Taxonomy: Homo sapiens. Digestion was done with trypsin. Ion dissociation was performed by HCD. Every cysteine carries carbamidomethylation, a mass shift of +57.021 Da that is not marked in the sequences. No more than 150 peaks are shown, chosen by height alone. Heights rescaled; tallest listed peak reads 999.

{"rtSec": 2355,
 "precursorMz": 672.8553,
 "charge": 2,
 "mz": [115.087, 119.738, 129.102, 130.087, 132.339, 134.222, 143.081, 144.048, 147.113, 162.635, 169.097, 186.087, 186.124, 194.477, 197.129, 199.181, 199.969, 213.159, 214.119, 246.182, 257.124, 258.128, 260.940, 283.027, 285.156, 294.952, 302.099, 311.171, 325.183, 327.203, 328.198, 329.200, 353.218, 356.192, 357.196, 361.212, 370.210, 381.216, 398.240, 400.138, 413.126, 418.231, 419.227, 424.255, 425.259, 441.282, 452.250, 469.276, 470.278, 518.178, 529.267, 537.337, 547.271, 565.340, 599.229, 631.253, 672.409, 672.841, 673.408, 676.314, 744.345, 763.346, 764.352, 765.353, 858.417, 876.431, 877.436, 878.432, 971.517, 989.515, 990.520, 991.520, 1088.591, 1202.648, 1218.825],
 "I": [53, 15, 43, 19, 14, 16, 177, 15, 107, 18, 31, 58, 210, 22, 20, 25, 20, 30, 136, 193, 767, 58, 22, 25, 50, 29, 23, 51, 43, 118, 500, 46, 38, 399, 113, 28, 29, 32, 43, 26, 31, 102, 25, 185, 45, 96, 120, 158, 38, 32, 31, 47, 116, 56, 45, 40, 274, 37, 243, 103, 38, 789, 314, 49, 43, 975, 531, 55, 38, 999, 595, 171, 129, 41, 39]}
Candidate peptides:
* AANVLLSEQ[Deamidated]GDVK, probability 99%
Modified residues: deamidation on Q9
Calculated mass: 1343.6933 Da
Precursor error: +2.1 ppm
Stretches of unproven order: none
Marked peaks:
- 147.113: y1
- 246.182: y2
- 361.212: y3
- 418.231: y4
- 547.271: y5
- 676.314: y6
- 763.346: y7
- 876.431: y8
- 989.515: y9
- 1088.591: y10
- 143.081: b2
- 257.124: b3
- 356.192: b4
- 469.276: b5
- 129.102: y1-H2O
- 130.087: y1-NH3
- 529.267: y5-H2O
- 858.417: y8-H2O
- 452.250: b5-NH3
- 565.340: b6-NH3
- 115.087: a2
- 328.198: a4
- 441.282: a5
- 186.087: internal AN
- 186.124: internal NV-CO
- 213.159: internal VL
- 214.119: internal NV
- 285.156: internal ANV
- 302.099: internal Q[Deamidated]GD
- 327.203: internal NVL
- 398.240: internal ANVL
- 258.128: b3 M+1
- 329.200: a4 M+1
- 357.196: b4 M+1
- 470.278: b5 M+1
- 764.352: y7 M+1
- 765.353: y7 M+2
- 877.436: y8 M+1
- 878.432: y8 M+2
- 990.520: y9 M+1
- 991.520: y9 M+2